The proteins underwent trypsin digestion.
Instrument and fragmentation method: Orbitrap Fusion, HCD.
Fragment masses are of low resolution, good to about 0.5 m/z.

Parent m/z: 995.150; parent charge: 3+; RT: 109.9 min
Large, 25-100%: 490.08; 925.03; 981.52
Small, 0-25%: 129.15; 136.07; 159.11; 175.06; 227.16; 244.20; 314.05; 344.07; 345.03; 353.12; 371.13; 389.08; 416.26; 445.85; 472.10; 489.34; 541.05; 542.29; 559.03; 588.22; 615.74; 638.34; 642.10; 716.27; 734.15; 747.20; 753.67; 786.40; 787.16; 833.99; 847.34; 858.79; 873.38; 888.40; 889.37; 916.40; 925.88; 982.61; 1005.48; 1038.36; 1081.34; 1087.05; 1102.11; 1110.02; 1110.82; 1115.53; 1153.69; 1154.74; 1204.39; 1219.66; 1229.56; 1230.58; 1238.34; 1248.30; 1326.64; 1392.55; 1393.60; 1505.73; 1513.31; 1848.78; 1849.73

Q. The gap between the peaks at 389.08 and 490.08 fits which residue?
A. Observed 101.00, residue mass 101.05, matched to threonine (T).

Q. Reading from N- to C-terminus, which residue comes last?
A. It is arginine (R).

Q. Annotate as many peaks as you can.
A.
y1: 175.06
y3: 416.26
y5: 588.22
y6: 716.27
y8: 888.40
y10: 1115.53
y11: 1229.56
y11++: 615.74
y12: 1392.55
y13: 1505.73
y13++: 753.67
y14+++: 541.05
y16: 1848.78
y16++: 925.03
y17++: 981.52
y18++: 1038.36
y19++: 1081.34
y20++: 1110.02
y21++: 1153.69
y25++: 1326.64
b4: 389.08
b5: 490.08
b3-H2O: 314.05
b4-H2O: 371.13
b5-H2O: 472.10
b6-H2O: 559.03
b8-H2O: 747.20
y7 or b16-H2O++: 787.16
y16-NH3++ or y16-H2O++: 916.40
y22++ or a13: 1204.39
imm Y: 136.07
y8 isotope: 889.37
y11 isotope: 1230.58
y12 isotope: 1393.60
y16 isotope: 1849.73

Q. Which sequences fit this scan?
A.
1) [Acetyl]-SDSGTSTSGSLLPMDLYNQVTAQGDKIR, 0.99

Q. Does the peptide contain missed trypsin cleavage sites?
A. 1 in total, after K26.

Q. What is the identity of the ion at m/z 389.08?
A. The ion b4 gives the peak at m/z 389.08; it corresponds to the first 4 residues (SDSG), charge 1+.